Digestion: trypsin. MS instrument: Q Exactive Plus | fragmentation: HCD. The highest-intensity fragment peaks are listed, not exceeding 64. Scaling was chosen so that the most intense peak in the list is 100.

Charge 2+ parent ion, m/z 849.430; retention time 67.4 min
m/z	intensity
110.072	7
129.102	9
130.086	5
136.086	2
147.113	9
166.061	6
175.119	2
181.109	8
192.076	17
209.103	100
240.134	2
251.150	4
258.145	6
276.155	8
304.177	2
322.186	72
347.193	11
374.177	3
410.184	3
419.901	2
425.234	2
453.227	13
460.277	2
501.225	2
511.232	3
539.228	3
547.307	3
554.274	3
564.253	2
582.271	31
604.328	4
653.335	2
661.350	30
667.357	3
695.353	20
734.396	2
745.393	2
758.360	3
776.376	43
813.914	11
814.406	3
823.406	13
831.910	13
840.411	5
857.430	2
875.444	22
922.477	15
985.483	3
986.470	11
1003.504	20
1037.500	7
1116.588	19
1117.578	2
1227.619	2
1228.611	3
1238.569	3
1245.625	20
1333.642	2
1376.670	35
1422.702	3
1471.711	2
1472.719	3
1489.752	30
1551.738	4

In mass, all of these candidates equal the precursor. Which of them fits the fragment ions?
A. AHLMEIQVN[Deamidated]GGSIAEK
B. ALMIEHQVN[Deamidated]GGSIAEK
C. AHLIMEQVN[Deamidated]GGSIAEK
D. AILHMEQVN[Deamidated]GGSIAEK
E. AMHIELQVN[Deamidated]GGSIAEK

Option A, AHLMEIQVN[Deamidated]GGSIAEK.

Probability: 0.99
Fragment annotation:
110.07,immonium H
129.10,y(1)-H2O
130.09,y(1)-NH3
147.11,y(1)
181.11,a(2)
209.10,b(2)
251.15,internal HL
258.15,y(2)-H2O
276.16,y(2)
304.18,b(3)-H2O
322.19,b(3)
347.19,y(3)
374.18,internal LME
425.23,a(4)
453.23,b(4)
460.28,y(4)
511.23,internal HLME
547.31,y(5)
554.27,a(5)
582.27,b(5)
604.33,y(6)
661.35,y(7)
667.36,a(6)
695.35,b(6)
758.36,y(8)-H2O
776.38,y(8)
813.91,y(15) 2+
823.41,b(7)
857.43,y(9)-H2O
875.44,y(9)
922.48,b(8)
986.47,y(10)-NH3
1003.50,y(10)
1037.50,b(9)
1116.59,y(11)
1227.62,y(12)-H2O
1228.61,y(12)-NH3
1245.63,y(12)
1333.64,b(13)-H2O
1376.67,y(13)
1422.70,b(14)
1472.72,y(14)-NH3
1489.75,y(14)
1551.74,b(15)